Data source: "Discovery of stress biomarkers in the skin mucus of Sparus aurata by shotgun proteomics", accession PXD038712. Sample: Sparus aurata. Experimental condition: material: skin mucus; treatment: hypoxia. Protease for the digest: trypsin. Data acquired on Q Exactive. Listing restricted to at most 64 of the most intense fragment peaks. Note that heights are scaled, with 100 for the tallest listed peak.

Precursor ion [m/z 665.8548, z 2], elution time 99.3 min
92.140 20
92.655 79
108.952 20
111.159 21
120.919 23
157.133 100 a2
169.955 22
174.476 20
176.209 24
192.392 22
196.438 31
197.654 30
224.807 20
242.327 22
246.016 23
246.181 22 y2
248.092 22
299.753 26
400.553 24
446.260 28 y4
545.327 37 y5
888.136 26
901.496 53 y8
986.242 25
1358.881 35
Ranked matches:
  ALNMDQIVAEVK, 90%
Modifications: none; Matched intensity: 31%; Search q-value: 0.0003; Measured neutral mass: 1329.695 Da; Order not fixed by the main ion series: A1-M4, D5-I7, A9-E10, V11-K12